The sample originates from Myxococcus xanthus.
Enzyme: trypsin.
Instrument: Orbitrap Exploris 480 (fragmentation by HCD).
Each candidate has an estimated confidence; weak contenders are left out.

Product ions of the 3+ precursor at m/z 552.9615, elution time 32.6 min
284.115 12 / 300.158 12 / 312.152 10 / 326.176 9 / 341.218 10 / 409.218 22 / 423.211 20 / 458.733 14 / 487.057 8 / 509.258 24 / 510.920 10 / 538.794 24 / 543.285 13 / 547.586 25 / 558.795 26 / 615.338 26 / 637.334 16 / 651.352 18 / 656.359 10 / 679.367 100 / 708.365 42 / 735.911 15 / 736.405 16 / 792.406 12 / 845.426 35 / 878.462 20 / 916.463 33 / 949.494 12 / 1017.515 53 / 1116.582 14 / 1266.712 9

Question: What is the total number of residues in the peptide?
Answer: Peptide length = 16 residues.

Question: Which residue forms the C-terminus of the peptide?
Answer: Arginine, i.e. R.

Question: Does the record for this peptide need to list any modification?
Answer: No modifications to list.

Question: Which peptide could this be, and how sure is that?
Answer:
  DAIGALVTAHALDSFR 0.99

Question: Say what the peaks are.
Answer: 300.158 b3, 341.218 GALV internal, 409.218 y3, 423.211 y7²⁺, 458.733 y8²⁺, 509.258 y9²⁺, 558.795 y10²⁺, 615.338 y11²⁺, 637.334 y5, 679.367 y13²⁺, 708.365 y6, 735.911 y14²⁺, 845.426 y7, 916.463 y8, 949.494 b10, 1017.515 y9, 1116.582 y10

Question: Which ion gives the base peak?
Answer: The signal at m/z 679.367 is annotated y13²⁺: the last 13 residues (GALVTAHALDSFR), charge 2+.